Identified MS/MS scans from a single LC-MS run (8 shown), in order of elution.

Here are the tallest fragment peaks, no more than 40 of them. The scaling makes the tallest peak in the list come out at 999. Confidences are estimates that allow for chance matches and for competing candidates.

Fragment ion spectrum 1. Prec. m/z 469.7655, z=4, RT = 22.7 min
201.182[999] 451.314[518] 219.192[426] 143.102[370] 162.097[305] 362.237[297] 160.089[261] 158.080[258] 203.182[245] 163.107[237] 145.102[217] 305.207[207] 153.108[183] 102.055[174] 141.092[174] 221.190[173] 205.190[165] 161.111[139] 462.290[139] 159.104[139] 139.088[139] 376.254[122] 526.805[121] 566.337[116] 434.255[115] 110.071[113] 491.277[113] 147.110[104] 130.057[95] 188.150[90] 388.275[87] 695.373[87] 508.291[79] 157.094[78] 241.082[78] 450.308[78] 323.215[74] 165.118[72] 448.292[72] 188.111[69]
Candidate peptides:
1. [+304.2054]-GEK[+304.2054]EEEDK[+304.2054] | 99%
Formula: C59[13C]21H134N19[15N]3O28; Theoretical neutral mass: 1875.0353 Da; Neutral mass: 1875.033 Da
Ions assigned:
mz,ion
451.31,y1
566.34,y2
695.37,y3
362.24,b1
491.28,b2
462.29,b3^2
526.81,b4^2
102.06,Imm-E

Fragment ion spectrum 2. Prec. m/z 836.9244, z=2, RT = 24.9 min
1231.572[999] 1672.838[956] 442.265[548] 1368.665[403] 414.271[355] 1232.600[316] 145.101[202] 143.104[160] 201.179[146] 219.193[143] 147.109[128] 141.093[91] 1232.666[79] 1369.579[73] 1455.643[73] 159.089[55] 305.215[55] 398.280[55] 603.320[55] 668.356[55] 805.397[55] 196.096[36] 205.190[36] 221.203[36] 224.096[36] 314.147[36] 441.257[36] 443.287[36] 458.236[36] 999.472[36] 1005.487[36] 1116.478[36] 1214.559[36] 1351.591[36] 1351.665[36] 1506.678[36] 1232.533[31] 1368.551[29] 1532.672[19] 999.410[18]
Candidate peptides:
1. [+304.2054]-HPEAEMAQNSVR | 90%
Formula: C62[13C]7H113N22[15N]O23S; Theoretical neutral mass: 1671.8306 Da; Neutral mass: 1671.834 Da
Ions assigned:
mz,ion
603.32,y5
805.40,y7
1005.49,y9
1231.57,y11
442.27,b1
668.36,b3
999.47,b6
458.24,y4-NH3
1214.56,y11-NH3
414.27,a1
1672.84,precursor
314.15,internal-AQN

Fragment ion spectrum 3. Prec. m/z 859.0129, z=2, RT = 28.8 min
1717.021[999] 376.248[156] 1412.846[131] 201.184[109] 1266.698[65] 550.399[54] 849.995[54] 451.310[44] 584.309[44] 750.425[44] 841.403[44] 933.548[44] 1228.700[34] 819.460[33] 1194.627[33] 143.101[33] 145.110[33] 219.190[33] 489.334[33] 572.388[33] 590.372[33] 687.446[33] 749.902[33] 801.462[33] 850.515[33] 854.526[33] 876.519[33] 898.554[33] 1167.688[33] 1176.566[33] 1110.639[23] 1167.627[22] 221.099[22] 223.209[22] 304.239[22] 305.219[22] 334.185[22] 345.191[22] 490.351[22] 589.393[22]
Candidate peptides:
1. [+304.2054]-ALTQTGGPHVK[+304.2054] | 99%
Formula: C62[13C]14H129N21[15N]2O21; Theoretical neutral mass: 1716.0144 Da; Neutral mass: 1716.011 Da
Ions assigned:
mz,ion
451.31,y1
687.45,y3
898.55,y6
1228.70,y9
376.25,b1
489.33,b2
590.37,b3
876.52,b6
933.55,b7
1167.63,b9
1266.70,b10
1110.64,y8-NH3
801.46,b5-H2O
850.00,precursor-H2O^2
850.52,precursor-NH3^2
1717.02,precursor
334.19,internal-PHV

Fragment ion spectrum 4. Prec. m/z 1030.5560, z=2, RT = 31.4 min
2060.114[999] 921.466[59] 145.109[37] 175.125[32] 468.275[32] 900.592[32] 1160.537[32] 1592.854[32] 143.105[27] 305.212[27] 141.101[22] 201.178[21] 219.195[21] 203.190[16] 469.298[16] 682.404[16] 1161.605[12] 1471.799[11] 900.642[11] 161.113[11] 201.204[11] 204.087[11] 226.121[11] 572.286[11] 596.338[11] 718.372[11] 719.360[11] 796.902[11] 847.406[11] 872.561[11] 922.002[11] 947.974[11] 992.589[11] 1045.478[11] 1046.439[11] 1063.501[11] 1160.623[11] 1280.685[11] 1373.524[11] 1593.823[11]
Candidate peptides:
1. [+304.2054]-YK[+304.2054]PESEELTAER | 90%
Formula: C76[13C]14H146N22[15N]2O30; Theoretical neutral mass: 2059.1047 Da; Neutral mass: 2059.097 Da
Ions assigned:
mz,ion
718.37,y6
847.41,y7
1063.50,y9
1160.54,y10
1592.85,y11
468.28,b1
900.59,b2
1471.80,b7
1045.48,y9-H2O
2060.11,precursor
305.21,cleaved tag

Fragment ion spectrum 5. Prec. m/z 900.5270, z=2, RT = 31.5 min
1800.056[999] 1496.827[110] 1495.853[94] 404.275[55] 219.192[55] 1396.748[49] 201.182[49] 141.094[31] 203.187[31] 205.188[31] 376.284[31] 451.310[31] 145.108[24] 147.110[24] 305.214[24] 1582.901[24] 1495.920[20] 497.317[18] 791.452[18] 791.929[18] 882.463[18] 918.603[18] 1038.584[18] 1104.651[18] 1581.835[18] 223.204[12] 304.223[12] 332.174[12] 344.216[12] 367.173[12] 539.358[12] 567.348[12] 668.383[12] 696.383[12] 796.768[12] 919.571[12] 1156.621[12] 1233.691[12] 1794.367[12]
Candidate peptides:
1. [+304.2054]-VYEGERPLTK[+304.2054] | 90%
Formula: C67[13C]14H134N20[15N]2O23; Theoretical neutral mass: 1799.0403 Da; Neutral mass: 1799.039 Da
Ions assigned:
mz,ion
451.31,y1
918.60,y5
1104.65,y7
1233.69,y8
1396.75,y9
404.28,b1
567.35,b2
696.38,b3
376.28,a1
668.38,a3

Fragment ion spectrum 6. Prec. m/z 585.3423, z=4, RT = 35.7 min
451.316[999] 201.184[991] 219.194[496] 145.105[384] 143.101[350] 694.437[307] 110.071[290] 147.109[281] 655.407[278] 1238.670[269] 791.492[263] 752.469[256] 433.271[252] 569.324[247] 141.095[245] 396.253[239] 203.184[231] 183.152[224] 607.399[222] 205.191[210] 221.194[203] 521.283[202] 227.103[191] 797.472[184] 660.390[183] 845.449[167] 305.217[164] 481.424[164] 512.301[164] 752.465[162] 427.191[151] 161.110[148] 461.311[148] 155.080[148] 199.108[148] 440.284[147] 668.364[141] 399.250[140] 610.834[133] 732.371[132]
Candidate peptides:
1. [+304.2054]-RPPAAPENTPLVPSGVK[+304.2054] | 90%
Formula: C91[13C]14H176N28[15N]2O29; Theoretical neutral mass: 2337.3630 Da; Neutral mass: 2337.340 Da
Ions assigned:
mz,ion
451.32,y1
607.40,y3
694.44,y4
791.49,y5
396.25,y5^2
461.31,b1
655.41,b3
399.25,b5^2
512.30,b7^2
569.32,b8^2
1238.67,b9
668.36,b10^2
610.83,b9-H2O^2

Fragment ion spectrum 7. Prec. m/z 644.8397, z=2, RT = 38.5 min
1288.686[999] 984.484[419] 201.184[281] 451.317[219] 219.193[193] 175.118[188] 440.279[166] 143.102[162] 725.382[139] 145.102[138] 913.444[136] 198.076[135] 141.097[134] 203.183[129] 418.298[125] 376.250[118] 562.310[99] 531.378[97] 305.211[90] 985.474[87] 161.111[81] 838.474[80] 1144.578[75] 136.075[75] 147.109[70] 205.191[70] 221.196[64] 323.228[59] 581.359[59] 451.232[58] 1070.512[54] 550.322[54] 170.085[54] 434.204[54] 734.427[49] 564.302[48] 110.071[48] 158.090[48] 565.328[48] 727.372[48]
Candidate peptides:
1. [+304.2054]-AGEYIFER | 90%
Formula: C52[13C]7H89N14[15N]O17; Theoretical neutral mass: 1287.6766 Da; Neutral mass: 1287.665 Da
Ions assigned:
mz,ion
175.12,y1
451.23,y3
727.37,y5
913.44,y7
376.25,b1
562.31,b3
725.38,b4
838.47,b5
158.09,y1-NH3
434.20,y3-NH3
1288.69,precursor
136.08,Imm-Y
305.21,cleaved tag

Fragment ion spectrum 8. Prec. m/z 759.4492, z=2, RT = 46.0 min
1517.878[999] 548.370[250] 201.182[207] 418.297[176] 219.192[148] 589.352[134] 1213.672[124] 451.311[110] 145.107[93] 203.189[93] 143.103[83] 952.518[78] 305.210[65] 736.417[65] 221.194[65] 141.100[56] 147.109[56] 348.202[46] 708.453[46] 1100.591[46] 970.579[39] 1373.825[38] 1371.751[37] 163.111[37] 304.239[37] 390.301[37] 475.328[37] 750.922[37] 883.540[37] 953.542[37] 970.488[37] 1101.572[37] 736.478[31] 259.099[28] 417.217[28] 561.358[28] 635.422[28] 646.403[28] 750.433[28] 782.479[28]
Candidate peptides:
1. [+304.2054]-LGNFFSPK[+304.2054] | 95%
Formula: C58[13C]14H112N16[15N]2O17; Theoretical neutral mass: 1516.8863 Da; Neutral mass: 1516.884 Da
Ions assigned:
mz,ion
451.31,y1
548.37,y2
782.48,y4
1100.59,y7
418.30,b1
589.35,b3
736.42,b4
952.52,b6-H2O
390.30,a1
561.36,a3
750.43,precursor-H2O^2
750.92,precursor-NH3^2
1517.88,precursor
305.21,cleaved tag

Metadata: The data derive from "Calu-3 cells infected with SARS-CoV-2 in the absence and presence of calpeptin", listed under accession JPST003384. Origin (species): Homo sapiens. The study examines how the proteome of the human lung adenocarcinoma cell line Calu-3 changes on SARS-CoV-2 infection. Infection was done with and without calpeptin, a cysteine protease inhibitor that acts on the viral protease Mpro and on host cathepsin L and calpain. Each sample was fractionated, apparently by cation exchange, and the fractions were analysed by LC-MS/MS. Experimental condition: strain: Calu-3; material: cells. The proteins had been digested by trypsin. Instrument = TripleTOF 5600.